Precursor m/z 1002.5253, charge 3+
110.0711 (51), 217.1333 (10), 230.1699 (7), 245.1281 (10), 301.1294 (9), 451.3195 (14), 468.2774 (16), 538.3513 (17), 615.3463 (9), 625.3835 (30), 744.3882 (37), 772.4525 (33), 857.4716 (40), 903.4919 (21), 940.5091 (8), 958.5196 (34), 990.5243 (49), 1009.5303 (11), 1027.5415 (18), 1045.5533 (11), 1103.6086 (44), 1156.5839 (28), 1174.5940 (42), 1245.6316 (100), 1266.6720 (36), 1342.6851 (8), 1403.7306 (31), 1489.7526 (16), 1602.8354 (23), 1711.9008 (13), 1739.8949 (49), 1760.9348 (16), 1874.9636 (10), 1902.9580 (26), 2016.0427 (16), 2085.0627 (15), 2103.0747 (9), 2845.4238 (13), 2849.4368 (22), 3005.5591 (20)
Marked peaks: 451.3195 is y1 +K[TMTpro]; 538.3513 is y2 +S; 625.3835 is y3 +S; 772.4525 is y4 +F; 903.4919 is y5 +M; 990.5243 is y6 +S; 1103.6086 is y7 +L; 1266.6720 is y8 +Y; 1403.7306 is y9 +H; 1760.9348 is y12 +PFL; 468.2774 is b1 +[TMTpro]-Y; 615.3463 is b2 +F; 744.3882 is b3 +E; 857.4716 is b4 +I; 958.5196 is b5 +T; 1045.5533 is b6 +S; 1174.5940 is b7 +E; 1245.6316 is b8 +A; 1342.6851 is b9 +P; 1489.7526 is b10 +F; 1602.8354 is b11 +L; 1739.8949 is b12 +H; 1902.9580 is b13 +Y; 2016.0427 is b14 +L; 2103.0747 is b15 +S; 940.5091 is b5-18; 1027.5415 is b6-18; 1156.5839 is b7-18; 2085.0627 is b15-18; 1711.9008 is a12; 1874.9636 is a13; 3005.5591 is prec; 217.1333 is internal-PF-28; 245.1281 is internal-PF; 301.1294 is internal-HY; 110.0711 is imm(H)
Proposed peptide: [TMTpro]-YFEITSEAPFLHYLSMFSSK[TMTpro] (confident, 99%)
Mods: a TMTpro tag on the N-terminus and a TMTpro tag on K20
Formula: C130[13C]14H211N25[15N]4O38S
Monoisotopic mass: 3004.5542 Da
Matched intensity: 94%
Neutral mass: 3004.554 Da
Residues the ladder does not order: none

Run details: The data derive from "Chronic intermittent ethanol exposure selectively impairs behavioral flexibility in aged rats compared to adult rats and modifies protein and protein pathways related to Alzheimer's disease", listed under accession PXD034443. Origin (species): Rattus norvegicus. Conditions of this sample: material: hippocampus; time: young adult (8 weeks old at start); tmt mix: ethanol gavage and water gavage rats; fraction: 21. The proteins underwent trypsin digestion. The instrument used was Q Exactive HF.